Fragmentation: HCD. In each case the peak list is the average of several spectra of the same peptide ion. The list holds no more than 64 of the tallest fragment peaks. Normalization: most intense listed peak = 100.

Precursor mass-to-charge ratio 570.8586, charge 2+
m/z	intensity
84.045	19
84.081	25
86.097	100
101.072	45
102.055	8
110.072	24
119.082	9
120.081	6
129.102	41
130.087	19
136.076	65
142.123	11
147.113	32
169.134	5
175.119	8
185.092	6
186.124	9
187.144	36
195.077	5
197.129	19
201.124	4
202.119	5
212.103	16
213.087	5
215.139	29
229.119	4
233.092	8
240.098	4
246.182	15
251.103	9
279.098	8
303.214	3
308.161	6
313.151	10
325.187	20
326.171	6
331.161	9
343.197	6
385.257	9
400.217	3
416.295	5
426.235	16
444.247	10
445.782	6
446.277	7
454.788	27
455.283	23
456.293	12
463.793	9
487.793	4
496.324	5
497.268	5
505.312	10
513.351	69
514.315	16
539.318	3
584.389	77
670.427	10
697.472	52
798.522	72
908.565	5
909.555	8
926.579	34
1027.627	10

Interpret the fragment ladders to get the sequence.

The neutral mass is 1139.703 Da for the 2+ precursor at m/z 570.8586.

We read the y series from the C-terminus, starting from water plus a proton (19.018):
y1 147.113: +128.095 = K
y2 303.214: +156.101 = R
y3 416.295: +113.081 = L/I
y4 513.351: +97.056 = P
y5 584.389: +71.038 = A
y6 697.472: +113.083 = L/I
y7 798.522: +101.050 = T
y8 926.579: +128.057 = Q
y9 1027.627: +101.048 = T
Subtract the last y ion from the whole peptide (MH+): 113.08 = L/I

Starting from a proton (1.007), the b series reads from the N-terminus:
b2 215.139: +214.132 = a gap (could be L/I + T, in either order)
b3 343.197: +128.058 = Q
b4 444.247: +101.050 = T

Peptide matched to the spectrum: ITQTLAPLRK, computed mass 1139.703 Da. These steps cannot tell L from I.

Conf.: very strong, 99%
Assignments: 147.11 is y1 +K; 303.21 is y2 +R; 416.30 is y3 +L; 513.35 is y4 +P; 584.39 is y5 +A; 697.47 is y6 +L; 798.52 is y7 +T; 926.58 is y8 +Q; 463.79 is y8^2+; 1027.63 is y9 +T; 514.32 is y9^2+; 215.14 is b2 +IT; 343.20 is b3 +Q; 444.25 is b4 +T; 129.10 is y1-18; 130.09 is y1-17; 496.32 is y4-17; 908.57 is y8-18; 909.56 is y8-17; 454.79 is y8-18^2+; 455.28 is y8-17^2+; 505.31 is y9-18^2+; 197.13 is b2-18; 325.19 is b3-18; 326.17 is b3-17; 426.24 is b4-18; 539.32 is b5-18; 187.14 is a2; 313.15 is internal TQT-18; 331.16 is internal TQT; 84.05 is Q-17 immonium; 84.08 is K-17 immonium; 86.10 is L/I immonium; 101.07 is Q immonium